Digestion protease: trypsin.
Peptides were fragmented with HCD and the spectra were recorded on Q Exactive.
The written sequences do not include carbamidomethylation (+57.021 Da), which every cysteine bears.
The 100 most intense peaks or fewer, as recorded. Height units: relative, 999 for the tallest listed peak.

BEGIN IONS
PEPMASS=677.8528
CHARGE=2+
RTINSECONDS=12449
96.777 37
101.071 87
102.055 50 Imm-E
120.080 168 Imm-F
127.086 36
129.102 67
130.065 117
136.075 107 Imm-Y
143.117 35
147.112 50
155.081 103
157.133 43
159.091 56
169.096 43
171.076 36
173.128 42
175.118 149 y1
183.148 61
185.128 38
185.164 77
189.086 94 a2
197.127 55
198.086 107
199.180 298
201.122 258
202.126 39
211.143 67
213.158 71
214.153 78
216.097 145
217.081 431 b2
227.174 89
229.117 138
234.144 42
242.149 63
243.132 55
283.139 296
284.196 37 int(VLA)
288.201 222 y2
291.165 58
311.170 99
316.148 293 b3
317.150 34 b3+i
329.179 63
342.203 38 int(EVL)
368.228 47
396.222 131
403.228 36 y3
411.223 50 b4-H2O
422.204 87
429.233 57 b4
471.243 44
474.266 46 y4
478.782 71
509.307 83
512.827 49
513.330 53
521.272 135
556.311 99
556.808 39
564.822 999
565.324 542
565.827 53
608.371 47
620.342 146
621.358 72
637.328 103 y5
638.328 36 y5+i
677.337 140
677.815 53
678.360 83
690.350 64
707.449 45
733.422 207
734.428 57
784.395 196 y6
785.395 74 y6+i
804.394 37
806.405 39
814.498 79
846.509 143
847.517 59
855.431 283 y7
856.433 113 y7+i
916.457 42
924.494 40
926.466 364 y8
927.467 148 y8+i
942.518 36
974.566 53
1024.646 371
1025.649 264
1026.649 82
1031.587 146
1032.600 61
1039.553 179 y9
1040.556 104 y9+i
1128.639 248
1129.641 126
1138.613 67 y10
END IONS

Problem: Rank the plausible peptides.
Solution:
1. SEVLAAFYADLR [0.99]

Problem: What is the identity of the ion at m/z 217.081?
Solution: m/z: 217.081 | Ion: b2 | Description: the first 2 residues (SE), charge 1+

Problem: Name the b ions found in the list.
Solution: b2, b3 and b4.